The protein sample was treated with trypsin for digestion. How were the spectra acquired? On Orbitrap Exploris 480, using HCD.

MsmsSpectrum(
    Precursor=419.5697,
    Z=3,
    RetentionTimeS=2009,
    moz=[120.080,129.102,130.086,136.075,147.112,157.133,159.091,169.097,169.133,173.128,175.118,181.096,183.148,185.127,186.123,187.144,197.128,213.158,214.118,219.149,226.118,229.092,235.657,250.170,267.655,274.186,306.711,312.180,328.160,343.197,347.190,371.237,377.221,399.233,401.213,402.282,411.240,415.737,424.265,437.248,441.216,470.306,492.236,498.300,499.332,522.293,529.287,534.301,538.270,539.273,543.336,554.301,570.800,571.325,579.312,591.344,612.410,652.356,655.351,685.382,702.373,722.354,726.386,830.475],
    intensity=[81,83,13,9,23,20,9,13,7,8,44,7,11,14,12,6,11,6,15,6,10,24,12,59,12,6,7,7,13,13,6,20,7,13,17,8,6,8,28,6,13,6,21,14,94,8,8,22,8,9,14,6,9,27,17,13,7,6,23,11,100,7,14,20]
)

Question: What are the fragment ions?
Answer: y1 (175.12), y3 (492.24), y5 (702.37), y6 (830.48), y6++ (415.74), y8++ (522.29), y9++ (579.31), b2 (214.12), b3 (328.16), y9-NH3++ (570.80), a2 (186.12), W immonium (159.09)

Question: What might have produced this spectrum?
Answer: VNNVKPIWMR
Reliability: 0.99
Next best: none

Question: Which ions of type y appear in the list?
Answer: y1, y3, y5, y6, y8 and y9.

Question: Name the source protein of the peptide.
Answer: Endoplasmin homolog (enpl-1, Q22235), residues 315 to 324.

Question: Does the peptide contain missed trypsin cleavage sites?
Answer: None.